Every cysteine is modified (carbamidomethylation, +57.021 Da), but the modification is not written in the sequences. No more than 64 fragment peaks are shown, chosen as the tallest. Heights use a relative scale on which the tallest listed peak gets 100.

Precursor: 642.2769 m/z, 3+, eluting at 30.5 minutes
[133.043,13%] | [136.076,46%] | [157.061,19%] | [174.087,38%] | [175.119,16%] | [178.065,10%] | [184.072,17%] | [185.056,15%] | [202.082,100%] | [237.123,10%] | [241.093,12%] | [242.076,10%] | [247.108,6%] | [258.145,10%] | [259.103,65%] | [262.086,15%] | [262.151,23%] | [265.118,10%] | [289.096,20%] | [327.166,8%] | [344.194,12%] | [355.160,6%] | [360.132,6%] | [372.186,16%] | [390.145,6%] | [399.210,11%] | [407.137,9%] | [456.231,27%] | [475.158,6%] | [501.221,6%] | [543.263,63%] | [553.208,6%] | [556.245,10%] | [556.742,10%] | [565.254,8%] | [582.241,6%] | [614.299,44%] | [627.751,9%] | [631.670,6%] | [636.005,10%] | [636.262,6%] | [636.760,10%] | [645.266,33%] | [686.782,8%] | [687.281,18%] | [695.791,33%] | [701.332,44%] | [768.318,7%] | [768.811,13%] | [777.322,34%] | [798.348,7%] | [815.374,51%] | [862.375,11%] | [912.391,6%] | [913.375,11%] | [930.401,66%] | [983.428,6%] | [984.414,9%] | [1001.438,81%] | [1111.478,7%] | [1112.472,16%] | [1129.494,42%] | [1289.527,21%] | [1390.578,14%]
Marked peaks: {"175.12": "y1 +R", "262.15": "y2 +S", "399.21": "y3 +H", "456.23": "y4 +G", "543.26": "y5 +S", "614.30": "y6 +A", "701.33": "y7 +S", "815.37": "y8 +N", "930.40": "y9 +N(+0.98)", "1001.44": "y10 +A", "501.22": "y10 2+", "1129.49": "y11 +Q", "565.25": "y11 2+", "1289.53": "y12 +C", "645.27": "y12 2+", "1390.58": "y13 +T", "695.79": "y13 2+", "777.32": "y14 2+ +Y", "862.38": "y16 2+ +GL", "202.08": "b2 +NS", "259.10": "b3 +G", "372.19": "b4 +L", "798.35": "y8-NH3", "912.39": "y9-H2O", "913.38": "y9-NH3", "983.43": "y10-H2O", "984.41": "y10-NH3", "1111.48": "y11-H2O", "1112.47": "y11-NH3", "556.25": "y11-H2O 2+", "556.74": "y11-NH3 2+", "636.26": "y12-H2O 2+", "636.76": "y12-NH3 2+", "686.78": "y13-H2O 2+", "687.28": "y13-NH3 2+", "768.32": "y14-H2O 2+", "768.81": "y14-NH3 2+", "184.07": "b2-H2O", "185.06": "b2-NH3", "241.09": "b3-H2O", "242.08": "b3-NH3", "355.16": "b4-NH3", "174.09": "a2", "344.19": "a4", "237.12": "internal YT-CO", "247.11": "internal YT-H2O", "258.15": "internal SGL", "262.09": "internal TC", "265.12": "internal YT", "289.10": "internal CQ", "360.13": "internal CQA", "390.15": "internal TCQ", "475.16": "internal CQAN(+0.98)", "553.21": "internal YTCQ", "133.04": "immonium C(cam)", "136.08": "immonium Y"}
Suggested sequence: NSGLYTCQAN(+0.98)NSASGHSR
Assignment confidence: confident, 98%
Precursor error: -2.1 ppm
Source protein: Cell adhesion molecule CEACAM5 (CEACAM5, P06731)
Residues: 471-488
Taxon: Homo sapiens

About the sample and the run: This sample is of Homo sapiens origin. Conditions of this sample: material: lung tissue; clinical group: lung adenocarcinoma tumor; method: nanoLC-MS/MS, Q Exactive Plus, data-dependent, label-free. Enzyme: trypsin. Fragmentation type: HCD.